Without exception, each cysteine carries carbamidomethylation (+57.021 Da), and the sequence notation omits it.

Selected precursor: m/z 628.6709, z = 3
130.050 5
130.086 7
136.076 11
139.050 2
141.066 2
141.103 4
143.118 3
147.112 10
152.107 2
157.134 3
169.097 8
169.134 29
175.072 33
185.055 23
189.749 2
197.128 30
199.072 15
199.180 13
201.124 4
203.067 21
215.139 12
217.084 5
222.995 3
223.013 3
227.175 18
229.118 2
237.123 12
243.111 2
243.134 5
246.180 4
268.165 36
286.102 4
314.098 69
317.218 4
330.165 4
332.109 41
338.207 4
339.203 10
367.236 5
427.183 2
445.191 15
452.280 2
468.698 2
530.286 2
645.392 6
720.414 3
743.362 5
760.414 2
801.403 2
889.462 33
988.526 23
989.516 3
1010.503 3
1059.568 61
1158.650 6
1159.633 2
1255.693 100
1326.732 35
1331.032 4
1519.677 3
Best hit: DSELLAPVAVEDAEKAVK
P(correct): 99%
Molecular formula: C82H138N20O30 | Calculated monoisotopic mass: 1882.9888 Da | Error: +1.1 ppm | Cleavages seen: 14 of 17 | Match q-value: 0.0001 | Taxon: Nitrososphaera viennensis | Observed mass: 1882.991 Da | Order not fixed by the main ion series: D1-S2, A13-K15
Assigned peaks: y12 at 1255.693, b3-18 at 314.098, y10 at 1059.568, b3 at 332.109, internal-APV at 268.165, y13 at 1326.732, y8 at 889.462, a2 at 175.072, internal-PV at 197.128, internal-PV-28 at 169.134, y9 at 988.526, b2-18 at 185.055, b2 at 203.067, internal-LL at 227.175, b4 at 445.191, internal-SE-18 at 199.072, internal-LL-28 at 199.180, internal-EL-28 at 215.139, internal-APVA at 339.203, y1 at 147.112, internal-AP at 169.097, y1-17 at 130.086, y11 at 1158.650, y6 at 645.392, internal-PVAV at 367.236, internal-SE at 217.084, internal-EL at 243.134, internal-AP-28 at 141.103, y2 at 246.180, y3 at 317.218, internal-SEL at 330.165, internal-VE-28 at 201.124, y14^2 at 720.414, y10^2 at 530.286, y7 at 760.414, b4-18 at 427.183, internal-VE at 229.118

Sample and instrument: Derived from Nitrososphaera viennensis EN76. Sample conditions: strain: EN76; material: cells; treatment: copper limitation (TETA chelator); time: 13 days; extract: TRIzol protein extract. Enzyme used for proteolysis: trypsin. The spectra were recorded on Q Exactive Plus. The software merged each recognised isotope cluster into one peak at charge 1.